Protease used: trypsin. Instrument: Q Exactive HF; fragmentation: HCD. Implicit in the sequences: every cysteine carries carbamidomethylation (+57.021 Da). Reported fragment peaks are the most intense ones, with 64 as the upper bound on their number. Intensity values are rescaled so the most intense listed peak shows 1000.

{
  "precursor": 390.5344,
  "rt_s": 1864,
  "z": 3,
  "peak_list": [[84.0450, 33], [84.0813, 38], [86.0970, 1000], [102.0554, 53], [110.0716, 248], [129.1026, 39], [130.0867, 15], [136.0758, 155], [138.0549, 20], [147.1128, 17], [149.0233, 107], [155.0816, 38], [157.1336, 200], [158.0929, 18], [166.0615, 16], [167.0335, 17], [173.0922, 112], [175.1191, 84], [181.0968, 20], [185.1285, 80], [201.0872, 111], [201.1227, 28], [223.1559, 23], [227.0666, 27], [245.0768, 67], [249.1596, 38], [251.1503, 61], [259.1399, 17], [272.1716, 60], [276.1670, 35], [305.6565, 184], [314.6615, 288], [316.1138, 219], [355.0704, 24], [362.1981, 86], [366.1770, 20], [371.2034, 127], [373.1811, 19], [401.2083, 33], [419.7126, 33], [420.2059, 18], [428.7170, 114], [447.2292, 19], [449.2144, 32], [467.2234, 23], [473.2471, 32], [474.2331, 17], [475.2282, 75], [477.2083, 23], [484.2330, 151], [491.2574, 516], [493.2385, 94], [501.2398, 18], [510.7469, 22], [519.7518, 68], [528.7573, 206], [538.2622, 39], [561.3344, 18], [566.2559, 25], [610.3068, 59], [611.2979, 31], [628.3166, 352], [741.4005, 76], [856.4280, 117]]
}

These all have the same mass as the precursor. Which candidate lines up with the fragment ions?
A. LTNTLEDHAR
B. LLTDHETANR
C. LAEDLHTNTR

Answer: C

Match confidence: very strong
Peaks accounted for: 86.0970 is immonium L/I, 491.2574 is y4, 628.3166 is y5, 314.6615 is y5 2+, 110.0716 is immonium H, 316.1138 is AED internal, 528.7573 is y9 2+, 157.1336 is a2, 305.6565 is y5-H2O 2+, 484.2330 is y8-H2O 2+, 371.2034 is y6 2+, 856.4280 is y7, 428.7170 is y7 2+, 173.0922 is AE-CO internal, 201.0872 is AE internal, 493.2385 is y8 2+, 362.1981 is y6-H2O 2+, 175.1191 is y1, 185.1285 is b2, 741.4005 is y6, 519.7518 is y9-H2O 2+, 245.0768 is ED internal, 251.1503 is LH internal, 610.3068 is y5-H2O, 102.0554 is immonium E, 276.1670 is y2, 419.7126 is y7-H2O 2+, 84.0450 is immonium E-H2O, 473.2471 is y4-H2O, 227.0666 is ED-H2O internal, 467.2234 is DLHT internal, 223.1559 is LH-CO internal, 366.1770 is DLH internal, 373.1811 is y3-NH3, 420.2059 is y7-NH3 2+, 158.0929 is y1-NH3, 474.2331 is y4-NH3, 259.1399 is y2-NH3